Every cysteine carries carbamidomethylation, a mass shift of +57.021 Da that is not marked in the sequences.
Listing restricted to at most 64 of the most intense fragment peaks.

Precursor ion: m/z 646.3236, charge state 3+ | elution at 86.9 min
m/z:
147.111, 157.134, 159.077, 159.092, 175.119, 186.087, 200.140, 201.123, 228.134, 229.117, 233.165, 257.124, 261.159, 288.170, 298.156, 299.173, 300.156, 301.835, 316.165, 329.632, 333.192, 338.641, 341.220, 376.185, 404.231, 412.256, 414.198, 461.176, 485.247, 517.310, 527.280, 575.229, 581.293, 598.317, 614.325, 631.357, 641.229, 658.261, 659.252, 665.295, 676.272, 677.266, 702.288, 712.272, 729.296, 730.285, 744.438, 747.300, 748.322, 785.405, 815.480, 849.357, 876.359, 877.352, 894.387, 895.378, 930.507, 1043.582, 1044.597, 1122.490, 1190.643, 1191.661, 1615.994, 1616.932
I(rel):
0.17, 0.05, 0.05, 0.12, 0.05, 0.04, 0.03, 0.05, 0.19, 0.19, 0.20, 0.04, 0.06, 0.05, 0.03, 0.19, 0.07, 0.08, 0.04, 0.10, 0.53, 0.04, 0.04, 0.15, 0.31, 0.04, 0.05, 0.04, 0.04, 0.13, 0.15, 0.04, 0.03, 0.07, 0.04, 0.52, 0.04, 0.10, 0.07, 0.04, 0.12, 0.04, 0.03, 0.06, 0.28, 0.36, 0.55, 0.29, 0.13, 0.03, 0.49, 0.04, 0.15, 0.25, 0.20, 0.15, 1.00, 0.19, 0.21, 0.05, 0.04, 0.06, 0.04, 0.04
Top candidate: AGQGM[+15.9949]NTAFLDALNLAWK
Est. probability: 99%
Close rivals: n/a
Formula: C86H133N23O26S; Calculated monoisotopic mass: 1935.9513 Da; Share of listed intensity explained: 82%; Taxon: Sordaria macrospora; Neutral mass: 1935.949 Da; Residues whose order the peaks leave open: A1-Q3, G4-M5
Explained peaks:
m/z 147.111: y1
m/z 159.092: imm. W
m/z 186.087: int GQ
m/z 200.140: int LN-CO
m/z 201.123: int LD-CO
m/z 228.134: int LN
m/z 229.117: int LD
m/z 233.165: int FL-CO
m/z 257.124: b3
m/z 261.159: int FL
m/z 299.173: int ALN
m/z 300.156: int LDA
m/z 316.165: y2-NH3
m/z 333.192: y2
m/z 341.220: int LNL
m/z 376.185: int FLD
m/z 404.231: y3
m/z 412.256: int ALNL
m/z 414.198: int DALN
m/z 461.176: b5
m/z 485.247: int NLAW
m/z 517.310: y4
m/z 575.229: b6
m/z 614.325: y5-NH3
m/z 631.357: y5
m/z 658.261: b7-H2O
m/z 659.252: b7-NH3
m/z 676.272: b7
m/z 729.296: b8-H2O
m/z 730.285: b8-NH3
m/z 744.438: y6
m/z 747.300: b8
m/z 815.480: y7
m/z 876.359: b9-H2O
m/z 877.352: b9-NH3
m/z 894.387: b9
m/z 930.507: y8
m/z 1043.582: y9
m/z 1122.490: b11
m/z 1190.643: y10

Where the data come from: The origin of the sample is Sordaria macrospora. The sample: strain: R19027 (wild type); genotype: wild type; genome: PRJNA391581; material: mycelium; time: 7 days; medium: BMM liquid medium; method: trypsin digestion, pH 8. Digestion was done with trypsin.